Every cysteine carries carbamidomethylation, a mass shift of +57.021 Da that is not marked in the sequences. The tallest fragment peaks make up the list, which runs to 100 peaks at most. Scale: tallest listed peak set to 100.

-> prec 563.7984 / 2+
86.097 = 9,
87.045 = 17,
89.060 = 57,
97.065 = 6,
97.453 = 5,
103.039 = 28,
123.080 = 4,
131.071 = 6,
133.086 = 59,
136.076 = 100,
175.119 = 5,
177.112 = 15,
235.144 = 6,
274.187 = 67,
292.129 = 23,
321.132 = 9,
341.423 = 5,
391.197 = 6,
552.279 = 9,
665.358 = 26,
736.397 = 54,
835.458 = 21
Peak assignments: 136.08 -> imm. Y | 274.19 -> y(2) | 736.40 -> y(6) | 665.36 -> y(5) | 292.13 -> b(3) | 835.46 -> y(7) | 86.10 -> imm. L/I | 552.28 -> y(4) | 391.20 -> b(4) | 175.12 -> y(1)
Likeliest peptide: AGYVAIYDVR
Reliability: 99%
Modifications: none
Chemical formula: C52H79N13O15
Calculated monoisotopic mass: 1125.5819 Da
Error: +0.3 ppm
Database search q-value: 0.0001
Organism: Chlamydomonas reinhardtii
Observed mass: 1125.582 Da
Stretches of unproven order: A1-Y3, Y7-D8

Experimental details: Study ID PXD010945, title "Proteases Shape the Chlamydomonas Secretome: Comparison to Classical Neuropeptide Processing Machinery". Taxon: Chlamydomonas reinhardtii. Sample details: material: soluble secretome of mating gametes; extract: SDS-PAGE gel slice, tryptic digest. Protein cleavage by trypsin. What were the spectra measured on? Orbitrap Fusion.